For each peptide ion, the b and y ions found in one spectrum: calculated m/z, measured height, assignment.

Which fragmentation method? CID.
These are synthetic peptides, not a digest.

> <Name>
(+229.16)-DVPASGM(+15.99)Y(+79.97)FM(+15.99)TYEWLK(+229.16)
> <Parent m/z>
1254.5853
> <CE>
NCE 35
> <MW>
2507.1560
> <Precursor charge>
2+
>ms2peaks
376.276/320 = y1
444.266/999 = b2
489.360/230 = y2
541.318/70 = b3
612.355/420 = b4
675.439/509 = y3
699.387/250 = b5
756.409/100 = b6
803.367/50 = y9 2+
804.482/250 = y4
903.444/120 = b7
905.395/20 = y11 2+
948.911/50 = y12 2+
967.545/260 = y5
984.430/90 = y13 2+
1032.956/300 = y14 2+
1068.593/210 = y6
1082.490/280 = y15 2+
1146.474/110 = b8
1215.628/310 = y7
1293.542/80 = b9
1362.697/90 = y8
1440.578/60 = b10
1541.625/60 = b11
1605.726/110 = y9
1704.689/40 = b12
1752.762/60 = y10
1809.783/140 = y11
1833.731/240 = b13
1896.815/190 = y12
1967.852/130 = y13
$$$$

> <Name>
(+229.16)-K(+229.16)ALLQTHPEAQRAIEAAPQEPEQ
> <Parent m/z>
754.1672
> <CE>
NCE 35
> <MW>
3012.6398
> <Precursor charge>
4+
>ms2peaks
373.172/60 = y3
625.903/30 = b7 2+
672.742/30 = b14 3+
710.679/10 = y19 3+
715.756/80 = b15 3+
727.326/70 = y6
739.435/110 = b16 3+
763.114/230 = b17 3+
798.363/10 = y7
838.152/90 = b19 3+
838.498/50 = b11 2+
881.166/999 = b20 3+
956.531/140 = b22 3+
1144.168/50 = b17 2+
$$$$

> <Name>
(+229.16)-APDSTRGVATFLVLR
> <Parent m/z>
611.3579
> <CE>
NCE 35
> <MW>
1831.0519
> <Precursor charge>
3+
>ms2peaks
301.207/60 = b1
387.271/10 = y3
429.238/50 = b6 2+
457.748/20 = b7 2+
500.355/20 = y4
513.287/400 = b3
566.353/10 = y10 2+
593.325/30 = b10 2+
600.319/10 = b4
647.424/30 = y5
660.393/999 = y12 2+
666.859/120 = b11 2+
701.367/20 = b5
717.907/10 = y13 2+
723.401/270 = b12 2+
748.472/40 = y6
766.433/160 = y14 2+
772.935/260 = b13 2+
819.509/70 = y7
829.477/130 = b14 2+
918.577/20 = y8
975.599/70 = y9
$$$$

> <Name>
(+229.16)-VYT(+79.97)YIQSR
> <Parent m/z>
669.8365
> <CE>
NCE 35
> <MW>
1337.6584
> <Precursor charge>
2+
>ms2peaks
262.151/270 = y2
329.239/629 = b1
390.210/999 = y3
492.302/330 = b2
503.294/410 = y4
505.721/50 = y7 2+
666.357/290 = y5
836.379/90 = b4
847.371/80 = y6
949.463/859 = b5
1010.434/330 = y7
1077.522/320 = b6
1164.554/90 = b7
$$$$

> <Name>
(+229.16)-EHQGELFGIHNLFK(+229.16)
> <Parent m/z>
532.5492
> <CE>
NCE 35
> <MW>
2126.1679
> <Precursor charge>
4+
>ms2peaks
248.639/91 = b2 2+
312.669/581 = b3 2+
341.180/309 = b4 2+
359.213/127 = b1
375.739/36 = y4 2+
376.276/454 = y1
405.701/999 = b5 2+
439.934/36 = y9 3+
444.269/109 = y5 2+
459.909/726 = b10 3+
462.243/690 = b6 2+
482.948/36 = y10 3+
496.272/908 = b2
497.923/944 = b11 3+
500.811/36 = y6 2+
501.956/18 = y11 3+
523.344/999 = y2
535.777/200 = b7 2+
544.642/182 = y12 3+
564.288/363 = b8 2+
584.640/54 = b13 3+
590.328/36 = y13 3+
602.856/400 = y8 2+
620.830/254 = b9 2+
624.330/36 = b3
636.428/381 = y3
659.398/599 = y9 2+
681.352/36 = b4
689.359/236 = b10 2+
723.919/236 = y10 2+
746.381/109 = b11 2+
750.471/363 = y4
752.430/926 = y11 2+
802.923/91 = b12 2+
810.394/36 = b5
816.459/18 = y12 2+
887.530/36 = y5
$$$$

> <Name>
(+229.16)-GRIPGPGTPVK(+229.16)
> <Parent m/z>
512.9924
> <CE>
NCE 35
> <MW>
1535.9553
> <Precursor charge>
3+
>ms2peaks
188.642/10 = y1 2+
222.150/130 = b2 2+
238.176/20 = y2 2+
278.692/30 = b3 2+
287.192/280 = b1
327.218/20 = b4 2+
337.226/20 = y4 2+
355.729/170 = b5 2+
376.276/450 = y1
404.256/60 = b6 2+
414.263/30 = y6 2+
432.766/160 = b7 2+
443.293/90 = b2
475.344/250 = y2
483.290/210 = b8 2+
491.300/60 = y8 2+
531.817/20 = b9 2+
547.842/20 = y9 2+
556.377/50 = b3
572.397/999 = y3
581.351/150 = b10 2+
625.893/10 = y10 2+
673.445/100 = y4
710.451/40 = b5
730.466/60 = y5
827.519/80 = y6
864.525/20 = b7
884.540/20 = y7
965.573/60 = b8
981.593/60 = y8
1161.694/20 = b10
$$$$

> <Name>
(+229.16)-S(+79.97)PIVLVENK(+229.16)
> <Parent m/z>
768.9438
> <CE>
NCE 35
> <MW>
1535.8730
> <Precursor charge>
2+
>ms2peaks
376.276/30 = y1
397.169/320 = b1
490.319/110 = y2
607.305/70 = b3
619.361/120 = y3
706.374/200 = b4
718.430/130 = y4
819.458/80 = b5
831.514/270 = y5
918.526/70 = b6
930.582/140 = y6
1043.666/10 = y7
1047.569/50 = b7
1140.719/999 = y8
1161.612/10 = b8
$$$$

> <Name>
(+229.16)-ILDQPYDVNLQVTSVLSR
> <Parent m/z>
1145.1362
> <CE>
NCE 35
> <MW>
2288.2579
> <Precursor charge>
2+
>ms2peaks
343.254/90 = b1
456.338/110 = b2
474.303/40 = y4
561.336/50 = y5
571.365/999 = b3
662.383/80 = y6
699.424/370 = b4
761.452/70 = y7
795.928/20 = y14 2+
796.477/30 = b5
889.510/90 = y8
917.471/30 = y16 2+
959.540/60 = b6
974.013/10 = y17 2+
1002.594/50 = y9
1074.567/569 = b7
1116.637/200 = y10
1173.635/100 = b8
1215.706/669 = y11
1287.678/80 = b9
1330.733/60 = y12
1400.762/90 = b10
1493.796/60 = y13
1528.821/50 = b11
1590.849/679 = y14
1627.889/50 = b12
1718.907/440 = y15
1728.937/30 = b13
1815.969/30 = b14
1833.934/110 = y16
1915.037/20 = b15
1947.018/100 = y17
$$$$

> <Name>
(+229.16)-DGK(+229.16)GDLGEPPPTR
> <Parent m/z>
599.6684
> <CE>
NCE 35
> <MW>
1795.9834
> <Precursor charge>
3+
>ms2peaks
175.119/10 = y1
345.197/80 = b1
380.242/10 = b3 2+
408.753/10 = b4 2+
466.266/999 = b5 2+
470.272/20 = y4
522.808/60 = b6 2+
551.319/160 = b7 2+
567.325/669 = y5
615.840/639 = b8 2+
664.367/70 = b9 2+
712.893/20 = b10 2+
726.904/80 = y12 2+
753.389/30 = y7
811.943/50 = b12 2+
866.473/220 = y8
1230.673/30 = b8
$$$$

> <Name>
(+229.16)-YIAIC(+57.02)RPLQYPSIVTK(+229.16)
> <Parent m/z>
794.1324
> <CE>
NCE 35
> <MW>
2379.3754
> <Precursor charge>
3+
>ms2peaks
376.276/406 = y1
393.234/343 = b1
477.323/343 = y2
503.789/187 = b6 2+
506.318/281 = b2
518.816/94 = y7 2+
552.315/62 = b7 2+
576.392/406 = y3
577.355/343 = b3
608.857/62 = b8 2+
639.387/62 = y9 2+
672.887/531 = b9 2+
687.913/94 = y10 2+
689.476/187 = y4
690.439/343 = b4
754.418/843 = b10 2+
765.964/406 = y11 2+
776.508/531 = y5
802.945/94 = b11 2+
845.979/219 = y12 2+
846.461/406 = b12 2+
873.561/905 = y6
903.003/468 = b13 2+
938.040/999 = y14 2+
952.537/375 = b14 2+
994.582/531 = y15 2+
1003.061/156 = b15 2+
1006.571/31 = b6
1036.624/187 = y7
1103.623/250 = b7
1216.707/31 = b8
1277.767/31 = y9
1344.766/62 = b9
1374.819/125 = y10
1507.829/94 = b10
$$$$